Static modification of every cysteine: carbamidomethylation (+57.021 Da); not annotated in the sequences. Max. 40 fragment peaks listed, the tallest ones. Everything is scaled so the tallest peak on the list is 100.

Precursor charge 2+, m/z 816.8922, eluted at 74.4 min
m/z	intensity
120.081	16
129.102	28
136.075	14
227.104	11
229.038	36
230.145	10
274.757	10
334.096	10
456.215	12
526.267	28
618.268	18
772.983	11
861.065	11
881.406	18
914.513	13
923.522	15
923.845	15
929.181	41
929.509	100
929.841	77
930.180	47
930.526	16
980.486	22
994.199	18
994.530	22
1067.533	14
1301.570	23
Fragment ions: 526.267 [b4] | 881.406 [b7 +PEE] | 980.486 [b8 +V] | 1301.570 [b11 +SSM[+15.9949]] | 120.081 [Imm-F] | 136.075 [Imm-Y]
Best hit: KSFYPEEVSSM[+15.9949]VLT (prob. 90%)
Elemental formula: C73H113N15O25S; Theoretical neutral mass: 1631.7753 Da; Precursor error: -3.3 ppm; Share of listed intensity explained: 18%; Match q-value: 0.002; Taxon: Homo sapiens

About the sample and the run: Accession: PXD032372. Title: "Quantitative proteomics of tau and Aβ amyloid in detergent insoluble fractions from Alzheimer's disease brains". Species of origin: Homo sapiens. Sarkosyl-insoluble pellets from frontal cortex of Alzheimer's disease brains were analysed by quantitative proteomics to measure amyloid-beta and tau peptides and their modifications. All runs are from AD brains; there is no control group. Recorded for this sample: material: frontal cortex; clinical group: Alzheimer's disease. Protease: Lys-N. How were the spectra acquired? On Orbitrap Eclipse, using HCD.